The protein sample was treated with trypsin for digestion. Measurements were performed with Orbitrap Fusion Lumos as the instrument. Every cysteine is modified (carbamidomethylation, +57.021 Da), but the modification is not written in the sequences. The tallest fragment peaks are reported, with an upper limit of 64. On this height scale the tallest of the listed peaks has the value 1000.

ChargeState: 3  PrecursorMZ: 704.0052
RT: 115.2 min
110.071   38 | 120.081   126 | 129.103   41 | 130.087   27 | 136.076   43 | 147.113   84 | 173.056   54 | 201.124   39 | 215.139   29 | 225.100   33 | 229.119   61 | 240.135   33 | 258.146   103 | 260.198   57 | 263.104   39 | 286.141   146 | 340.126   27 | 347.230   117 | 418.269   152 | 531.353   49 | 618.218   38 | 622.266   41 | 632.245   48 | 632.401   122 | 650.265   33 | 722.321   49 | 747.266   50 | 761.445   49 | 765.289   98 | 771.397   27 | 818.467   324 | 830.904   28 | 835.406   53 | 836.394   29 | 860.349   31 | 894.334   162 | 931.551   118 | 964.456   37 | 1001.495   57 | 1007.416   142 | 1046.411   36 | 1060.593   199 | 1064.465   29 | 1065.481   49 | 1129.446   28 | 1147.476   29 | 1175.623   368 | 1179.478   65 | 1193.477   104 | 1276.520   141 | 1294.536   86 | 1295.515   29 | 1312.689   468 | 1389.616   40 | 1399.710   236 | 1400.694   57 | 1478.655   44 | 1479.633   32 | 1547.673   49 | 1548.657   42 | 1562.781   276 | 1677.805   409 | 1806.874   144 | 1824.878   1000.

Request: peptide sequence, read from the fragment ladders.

For the precursor at m/z 704.0052 in charge state 3+, the neutral mass is 2108.994 Da.

y series from the C-terminal end, starting value H2O + H+ (19.018):
y1 147.113: +128.095 = K
y2 260.198: +113.085 = L/I
y3 347.230: +87.032 = S
y4 418.269: +71.039 = A
y5 531.353: +113.084 = L/I
y6 632.401: +101.048 = T
y7 761.445: +129.044 = E
y8 818.467: +57.022 = G
y9 931.551: +113.084 = L/I
y10 1060.593: +129.042 = E
y11 1175.623: +115.030 = D
y12 1312.689: +137.066 = H
y13 1399.710: +87.021 = S
y14 1562.781: +163.071 = Y
y15 1677.805: +115.024 = D
y16 1824.878: +147.073 = F
From the last y ion to the whole peptide (MH+): 285.12 = a gap (residues unknown)

From the N-terminus, the b series, with one proton (1.007) as its origin:
b2 173.056: +172.049 = a gap, perhaps D + G
b3 286.141: +113.085 = L/I

So far the sequence reads [172.049 Da]LFDYSHDELGETLASLK, with masses in place of the unread parts. L = Leu or Ile.

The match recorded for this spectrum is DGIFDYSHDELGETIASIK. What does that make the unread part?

Gap 172.049 -> DG (172.048)
The whole peptide comes to 2108.990 Da, against 2108.994 measured.

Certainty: near certain, 99%
Peak assignments:
110.07	H immonium
120.08	F immonium
129.10	y1-18
130.09	y1-17
136.08	Y immonium
147.11	y1
173.06	b2
201.12	y4-17^2
215.14	internal TI
225.10	internal SH
258.15	a3
260.20	y2
263.10	internal FD
286.14	b3
340.13	internal SHD
347.23	y3
418.27	y4
531.35	y5
632.40	y6
761.45	y7
818.47	y8
931.55	y9
1060.59	y10
1175.62	y11
1312.69	y12
1399.71	y13
1562.78	y14
1677.81	y15
1806.87	y16-18
1824.88	y16